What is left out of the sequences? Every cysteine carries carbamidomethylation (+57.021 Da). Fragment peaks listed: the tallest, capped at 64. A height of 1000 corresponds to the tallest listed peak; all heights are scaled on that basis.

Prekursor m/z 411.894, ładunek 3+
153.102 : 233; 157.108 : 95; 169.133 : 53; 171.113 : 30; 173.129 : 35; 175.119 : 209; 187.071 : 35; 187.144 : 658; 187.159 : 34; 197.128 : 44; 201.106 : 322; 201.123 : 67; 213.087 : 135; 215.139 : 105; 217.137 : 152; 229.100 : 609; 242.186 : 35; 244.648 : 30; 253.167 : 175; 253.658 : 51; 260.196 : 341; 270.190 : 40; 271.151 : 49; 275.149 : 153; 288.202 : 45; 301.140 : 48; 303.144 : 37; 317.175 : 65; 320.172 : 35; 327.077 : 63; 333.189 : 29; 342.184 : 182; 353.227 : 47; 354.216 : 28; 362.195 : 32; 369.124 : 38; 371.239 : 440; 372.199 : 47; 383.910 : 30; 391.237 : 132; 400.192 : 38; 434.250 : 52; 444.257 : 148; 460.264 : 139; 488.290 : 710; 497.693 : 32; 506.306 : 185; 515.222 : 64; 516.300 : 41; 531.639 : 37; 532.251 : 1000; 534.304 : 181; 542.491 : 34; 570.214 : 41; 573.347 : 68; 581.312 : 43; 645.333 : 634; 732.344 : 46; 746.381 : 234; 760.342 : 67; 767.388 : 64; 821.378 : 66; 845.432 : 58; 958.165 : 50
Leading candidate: TIRYPDPMIK - 99%
PTMs: none | Elemental formula: C56H92N14O15S | Matched intensity: 48% | Backbone bonds with an ion: 6 of 9 | Order taken from the database: T1-I2, P5-D6, I9-K10
Labelled peaks:
153.102 : 233 [none]; 157.108 : 95 [none]; 169.133 : 53 [none]; 171.113 : 30 [none]; 173.129 : 35 [none]; 175.119 : 209 [none]; 187.071 : 35 [none]; 187.144 : 658 [a2]; 187.159 : 34 [none]; 197.128 : 44 [b2-18]; 201.106 : 322 [none]; 201.123 : 67 [none]; 213.087 : 135 [none]; 215.139 : 105 [b2]; 217.137 : 152 [none]; 229.100 : 609 [none]; 242.186 : 35 [y2-18]; 244.648 : 30 [y4(2+)]; 253.167 : 175 [none]; 253.658 : 51 [none]; 260.196 : 341 [y2]; 270.190 : 40 [none]; 271.151 : 49 [none]; 275.149 : 153 [none]; 288.202 : 45 [none]; 301.140 : 48 [none]; 303.144 : 37 [none]; 317.175 : 65 [none]; 320.172 : 35 [none]; 327.077 : 63 [none]; 333.189 : 29 [none]; 342.184 : 182 [int PMI]; 353.227 : 47 [b3-18]; 354.216 : 28 [b3-17]; 362.195 : 32 [none]; 369.124 : 38 [none]; 371.239 : 440 [b3]; 372.199 : 47 [none]; 383.910 : 30 [none]; 391.237 : 132 [y3]; 400.192 : 38 [none]; 434.250 : 52 [none]; 444.257 : 148 [none]; 460.264 : 139 [none]; 488.290 : 710 [y4]; 497.693 : 32 [none]; 506.306 : 185 [a4]; 515.222 : 64 [none]; 516.300 : 41 [none]; 531.639 : 37 [none]; 532.251 : 1000 [int RYPD]; 534.304 : 181 [b4]; 542.491 : 34 [none]; 570.214 : 41 [none]; 573.347 : 68 [none]; 581.312 : 43 [none]; 645.333 : 634 [none]; 732.344 : 46 [none]; 746.381 : 234 [b6]; 760.342 : 67 [none]; 767.388 : 64 [none]; 821.378 : 66 [none]; 845.432 : 58 [none]; 958.165 : 50 [none]

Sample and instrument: Tissue lysis, acetone precipitation, reduction and alkylation, trypsin digestion, ZipTip C18 cleanup; nano-LC on a 50 cm PepMap C18 column with a Q Exactive, data-dependent top-10 HCD, label-free quantification. Digest: trypsin. Instrument of acquisition: Q Exactive.